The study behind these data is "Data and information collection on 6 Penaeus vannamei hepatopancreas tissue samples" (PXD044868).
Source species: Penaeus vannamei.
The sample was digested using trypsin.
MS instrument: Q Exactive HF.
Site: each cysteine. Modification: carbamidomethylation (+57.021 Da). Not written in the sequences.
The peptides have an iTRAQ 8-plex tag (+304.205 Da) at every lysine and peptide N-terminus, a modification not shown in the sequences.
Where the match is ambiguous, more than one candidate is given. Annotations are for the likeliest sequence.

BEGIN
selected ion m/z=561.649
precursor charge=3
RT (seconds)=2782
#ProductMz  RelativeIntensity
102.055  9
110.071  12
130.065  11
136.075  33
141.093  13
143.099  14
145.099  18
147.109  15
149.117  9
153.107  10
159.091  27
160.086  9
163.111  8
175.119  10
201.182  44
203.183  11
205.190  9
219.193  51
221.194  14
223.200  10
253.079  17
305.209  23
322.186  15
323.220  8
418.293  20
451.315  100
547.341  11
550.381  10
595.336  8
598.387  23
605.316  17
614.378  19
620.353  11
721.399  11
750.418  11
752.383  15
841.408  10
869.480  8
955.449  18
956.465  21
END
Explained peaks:
451.315	y1
614.378	y2
605.316	b3
752.383	b4
956.465	b6
102.055	imm E
136.075	imm Y
305.209	intact tag
Proposed sequence: NEGFFGLYK
How sure: near certain, 99%
Mods: only the fixed ones
Molecular formula: C66[13C]14H119N17[15N]2O20
Calculated mass: 1681.9289 Da
Intensity explained: 33%
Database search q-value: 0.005
Protein's organism: Penaeus vannamei
Order taken from the database: N1-G3, F5-G6